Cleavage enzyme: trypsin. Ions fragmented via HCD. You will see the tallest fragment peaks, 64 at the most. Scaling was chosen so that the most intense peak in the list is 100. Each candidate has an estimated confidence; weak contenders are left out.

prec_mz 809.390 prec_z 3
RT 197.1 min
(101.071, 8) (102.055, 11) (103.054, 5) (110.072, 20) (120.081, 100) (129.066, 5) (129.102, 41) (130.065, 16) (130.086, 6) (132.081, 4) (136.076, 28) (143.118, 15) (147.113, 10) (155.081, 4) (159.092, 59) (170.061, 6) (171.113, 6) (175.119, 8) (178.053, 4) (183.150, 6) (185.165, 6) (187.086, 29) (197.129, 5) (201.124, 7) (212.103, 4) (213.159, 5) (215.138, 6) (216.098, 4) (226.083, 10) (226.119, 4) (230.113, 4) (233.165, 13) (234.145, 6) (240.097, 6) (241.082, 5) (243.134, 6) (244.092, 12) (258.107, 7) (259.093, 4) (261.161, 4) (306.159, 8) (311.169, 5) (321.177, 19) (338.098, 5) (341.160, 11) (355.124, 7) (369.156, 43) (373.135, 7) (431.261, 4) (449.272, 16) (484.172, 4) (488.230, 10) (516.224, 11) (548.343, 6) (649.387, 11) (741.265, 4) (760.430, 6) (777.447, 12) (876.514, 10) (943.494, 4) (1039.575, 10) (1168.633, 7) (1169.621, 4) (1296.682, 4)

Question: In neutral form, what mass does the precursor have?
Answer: 2425.148 Da, where the mass equals 3 times (m/z − 1.00728).

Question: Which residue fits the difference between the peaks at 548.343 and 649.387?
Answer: With a residue mass of 101.048, threonine (T) matches the gap of 101.044.

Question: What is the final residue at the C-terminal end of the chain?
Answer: K, lysine.

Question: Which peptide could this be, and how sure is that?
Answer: (pyro)-QAWFIENEEQEYVQTVKSSK (confidence 99%)

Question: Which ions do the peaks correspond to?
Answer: 101.07: immonium Q, 102.06: immonium E, 120.08: immonium F, 129.10: y(1)-H2O, 130.09: y(1)-NH3, 136.08: immonium Y, 147.11: y(1), 155.08: a(2), 159.09: immonium W, 201.12: internal TV, 212.10: internal QT-H2O, 215.14: internal IE-CO, 216.10: internal EN-CO, 226.08: internal EN-H2O, 230.11: internal QT, 233.17: internal FI-CO, 234.15: y(2), 240.10: internal EQ-H2O, 241.08: internal EE-H2O, 243.13: internal IE, 244.09: internal EN, 258.11: internal EQ, 259.09: internal EE, 261.16: internal FI, 321.18: y(3), 341.16: a(3), 355.12: internal ENE-H2O, 369.16: b(3), 373.14: internal ENE, 431.26: y(4)-H2O, 449.27: y(4), 488.23: a(4), 516.22: b(4), 548.34: y(5), 649.39: y(6), 777.45: y(7), 876.51: y(8), 1039.58: y(9), 1296.68: y(11)

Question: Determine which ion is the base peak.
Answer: It is immonium F at m/z 120.081: the immonium ion of phenylalanine.

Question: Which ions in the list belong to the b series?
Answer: b3 and b4.

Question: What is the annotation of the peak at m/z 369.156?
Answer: m/z 369.156 is b(3): the first 3 residues (QAW), charge 1+.